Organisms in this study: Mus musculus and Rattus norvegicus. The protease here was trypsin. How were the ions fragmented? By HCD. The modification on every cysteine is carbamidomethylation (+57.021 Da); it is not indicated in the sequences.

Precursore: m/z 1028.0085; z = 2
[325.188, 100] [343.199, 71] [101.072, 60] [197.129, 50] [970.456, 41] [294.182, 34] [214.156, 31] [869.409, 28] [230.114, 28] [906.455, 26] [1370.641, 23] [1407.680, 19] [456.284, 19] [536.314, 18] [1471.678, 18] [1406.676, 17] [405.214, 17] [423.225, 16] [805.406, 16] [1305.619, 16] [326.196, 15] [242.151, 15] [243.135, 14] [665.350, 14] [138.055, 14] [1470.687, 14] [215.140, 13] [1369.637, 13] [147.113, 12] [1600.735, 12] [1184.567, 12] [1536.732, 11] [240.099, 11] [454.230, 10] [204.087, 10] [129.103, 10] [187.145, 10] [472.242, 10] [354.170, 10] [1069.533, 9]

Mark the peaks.
101.07 -> imm Q | 129.10 -> y1-H2O | 147.11 -> y1 | 187.15 -> a2 | 197.13 -> b2-H2O | 214.16 -> internal QI-CO | 215.14 -> b2 | 230.11 -> internal TQ | 242.15 -> internal QI | 243.14 -> internal IE | 294.18 -> y2 | 325.19 -> b3-H2O | 343.20 -> b3 | 405.21 -> y3-H2O | 423.23 -> y3 | 456.28 -> b4 | 472.24 -> internal TQIE | 536.31 -> y4 | 665.35 -> y5 | 869.41 -> y7 | 906.46 -> y8-CH4SO | 970.46 -> y8 | 1069.53 -> y9 | 1369.64 -> y12 | 1470.69 -> y13 | 1471.68 -> y13 iso1

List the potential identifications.
LTQIETGENVTGM(ox)ELEFK 99%

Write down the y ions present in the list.
y1, y2, y3, y4, y5, y7, y8, y9, y12 and y13.

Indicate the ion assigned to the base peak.
mz=325.188; ion=b3-H2O; description=the first 3 residues (LTQ), charge 1+ after loss of water

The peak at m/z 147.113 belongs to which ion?
m/z 147.113 is labelled y1, which refers to the last residue (K), charge 1+.